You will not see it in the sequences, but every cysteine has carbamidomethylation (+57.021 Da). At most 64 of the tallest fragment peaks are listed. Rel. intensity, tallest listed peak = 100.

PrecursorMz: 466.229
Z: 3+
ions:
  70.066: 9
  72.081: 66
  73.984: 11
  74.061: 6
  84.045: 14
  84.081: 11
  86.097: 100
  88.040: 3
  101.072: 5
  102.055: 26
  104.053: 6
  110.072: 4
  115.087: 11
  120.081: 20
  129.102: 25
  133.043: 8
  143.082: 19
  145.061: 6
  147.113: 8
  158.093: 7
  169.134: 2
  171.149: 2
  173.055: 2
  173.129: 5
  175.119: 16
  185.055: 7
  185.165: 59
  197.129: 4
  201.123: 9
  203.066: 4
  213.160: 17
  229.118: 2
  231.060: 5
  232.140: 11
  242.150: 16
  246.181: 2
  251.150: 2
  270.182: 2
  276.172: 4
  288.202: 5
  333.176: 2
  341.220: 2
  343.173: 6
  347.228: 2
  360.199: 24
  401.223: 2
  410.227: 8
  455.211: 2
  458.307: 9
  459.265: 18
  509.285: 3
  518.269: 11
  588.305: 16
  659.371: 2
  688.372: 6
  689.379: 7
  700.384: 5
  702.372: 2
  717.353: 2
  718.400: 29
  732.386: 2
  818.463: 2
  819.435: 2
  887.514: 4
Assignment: FKLMCEEVQGR (prob. 99%)
Formula: C59H97N17O18S2; Monoisotopic mass: 1395.6639 Da; Matched intensity: 52%; Organism: Nematostella vectensis; Measured neutral mass: 1395.665 Da; Stretches of unproven order: F1-K2, L3-C5
Ion assignments: [(72.08, "immonium V"), (84.05, "immonium E-H2O"), (84.08, "immonium K-NH3"), (86.10, "immonium L/I"), (101.07, "immonium Q"), (102.06, "immonium E"), (104.05, "immonium M"), (120.08, "immonium F"), (133.04, "immonium C(cam)"), (158.09, "y1-NH3+"), (175.12, "y1+"), (201.12, "int EV-CO"), (229.12, "int EV"), (232.14, "y2+"), (276.17, "b2+"), (343.17, "y3-NH3+"), (360.20, "y3+"), (459.27, "y4+"), (588.31, "y5+"), (717.35, "y6+")]

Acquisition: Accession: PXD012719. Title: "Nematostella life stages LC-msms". Sampled organism(s): Nematostella vectensis. The protein sample was treated with trypsin for digestion. The peptides were measured on Q Exactive. The peak lists were processed by MaxQuant, which moves fragments of known charge to their 1+ m/z.